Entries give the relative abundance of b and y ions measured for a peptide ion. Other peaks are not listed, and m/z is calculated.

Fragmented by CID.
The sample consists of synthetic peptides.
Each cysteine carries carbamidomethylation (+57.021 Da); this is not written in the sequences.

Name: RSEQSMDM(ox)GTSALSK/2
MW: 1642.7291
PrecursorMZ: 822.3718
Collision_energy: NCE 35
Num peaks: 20
347.229 14 y3
373.183 14 b3
418.266 14 y4
501.242 7 b4
505.298 7 y5
570.226 7 b10²⁺
606.346 14 y6
663.367 7 y7
700.805 7 y13²⁺
719.314 14 b6
749.319 14 b14²⁺
810.403 57 y8
834.341 100 b7
981.376 14 b8
1038.398 14 b9
1139.446 7 b10
1226.478 7 b11
1297.515 21 b12
1410.599 36 b13
1497.631 14 b14

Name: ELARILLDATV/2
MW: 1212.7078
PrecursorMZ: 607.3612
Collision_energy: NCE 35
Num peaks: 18
219.134 8 y2
243.134 1 b2
290.171 4 y3
405.198 8 y4
462.779 5 b8²⁺
470.272 2 b4
498.298 11 b9²⁺
518.282 14 y5
548.822 100 b10²⁺
583.356 4 b5
631.366 3 y6
696.440 21 b6
744.450 2 y7
809.524 34 b7
924.551 16 b8
971.588 2 y9
995.588 24 b9
1096.636 3 b10

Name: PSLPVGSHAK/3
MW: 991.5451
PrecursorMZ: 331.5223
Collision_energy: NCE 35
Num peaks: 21
147.113 4 y1
178.108 3 y3²⁺
185.092 8 b2
218.150 5 y2
221.624 6 y4²⁺
250.135 21 y5²⁺
298.176 14 b3
299.669 3 y6²⁺
348.195 41 y7²⁺
355.209 6 y3
388.208 8 b8²⁺
395.229 90 b4
404.737 15 y8²⁺
423.727 6 b9²⁺
442.241 11 y4
448.253 10 y9²⁺
494.297 5 b5
499.262 100 y5
551.319 2 b6
598.331 4 y6
695.383 3 y7

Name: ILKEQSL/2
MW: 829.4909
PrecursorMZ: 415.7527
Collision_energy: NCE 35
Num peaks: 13
132.102 3 y1
219.134 6 y2
227.175 32 b2
302.669 3 y5²⁺
350.205 9 b6²⁺
355.270 2 b3
359.211 5 y6²⁺
476.235 2 y4
484.313 1 b4
604.330 100 y5
612.372 6 b5
699.404 10 b6
717.414 19 y6

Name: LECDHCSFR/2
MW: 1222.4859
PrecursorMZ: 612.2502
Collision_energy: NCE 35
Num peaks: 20
175.119 1 y1
243.134 6 b2
322.187 4 y2
353.658 10 y5²⁺
403.165 4 b3
409.219 15 y3
411.172 1 y6²⁺
451.660 3 b7²⁺
491.187 100 y7²⁺
518.192 8 b4
555.708 24 y8²⁺
569.250 33 y4
655.250 13 b5
706.309 39 y5
815.281 9 b6
821.336 23 y6
902.313 4 b7
981.367 37 y7
1049.381 6 b8
1110.409 2 y8

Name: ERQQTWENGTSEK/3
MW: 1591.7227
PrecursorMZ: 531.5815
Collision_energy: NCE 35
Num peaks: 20
318.153 11 y6²⁺
322.162 15 b5²⁺
363.187 7 y3
382.675 19 y7²⁺
415.201 48 b6²⁺
464.235 7 y4
475.714 19 y8²⁺
479.723 52 b7²⁺
521.257 44 y5
542.268 11 b4
565.255 4 b9²⁺
615.779 7 b10²⁺
635.299 93 y6
643.316 26 b5
659.295 7 b11²⁺
723.816 19 b12²⁺
732.347 4 y12²⁺
764.342 100 y7
829.395 11 b6
950.421 22 y8

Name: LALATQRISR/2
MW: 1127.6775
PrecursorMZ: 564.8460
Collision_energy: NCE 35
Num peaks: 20
175.119 62 y1
185.128 71 b2
262.151 33 y2
298.213 48 b3
369.250 19 b4
375.235 48 y3
377.732 10 b7²⁺
380.725 24 y6²⁺
416.243 10 y7²⁺
434.274 24 b8²⁺
470.297 10 b5
472.785 95 y8²⁺
477.790 19 b9²⁺
508.304 62 y9²⁺
531.336 5 y4
754.457 24 b7
760.442 29 y6
831.480 14 y7
867.541 24 b8
954.573 100 b9

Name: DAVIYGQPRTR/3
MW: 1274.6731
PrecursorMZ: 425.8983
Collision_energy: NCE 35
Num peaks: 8
187.071 9 b2
286.140 16 b3
357.704 12 y6²⁺
399.224 8 b4
439.236 40 y7²⁺
495.778 100 y8²⁺
545.312 40 y9²⁺
562.287 3 b5

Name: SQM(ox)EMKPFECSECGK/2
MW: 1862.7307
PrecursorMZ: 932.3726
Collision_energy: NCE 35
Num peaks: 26
363.133 3 b3
364.165 4 y3
492.176 6 b4
493.208 2 y4
557.221 2 y9²⁺
580.240 5 y5
623.216 10 b5
740.270 11 y6
750.794 2 b12²⁺
751.311 3 b6
824.827 18 y13²⁺
830.809 2 b13²⁺
848.364 3 b7
859.320 1 b14²⁺
869.313 8 y7
888.857 6 y14²⁺
995.432 1 b8
1016.381 3 y8
1113.434 100 y9
1124.475 6 b9
1241.529 18 y10
1284.506 3 b10
1372.569 9 y11
1500.580 5 b12
1501.612 4 y12
1660.611 2 b13

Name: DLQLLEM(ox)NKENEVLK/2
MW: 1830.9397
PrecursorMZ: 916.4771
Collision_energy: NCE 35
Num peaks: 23
357.177 36 b3
359.265 18 y3
470.261 36 b4
583.345 27 b5
602.351 27 y5
681.850 9 y11²⁺
712.388 27 b6
731.393 36 y6
737.348 73 b12²⁺
738.392 55 y12²⁺
786.882 9 b13²⁺
802.422 18 y13²⁺
859.423 100 b7
973.466 36 b8
1120.567 36 y9
1230.604 27 b10
1249.609 64 y10
1344.646 18 b11
1362.693 36 y11
1473.689 18 b12
1475.777 18 y12
1572.757 27 b13
1685.841 18 b14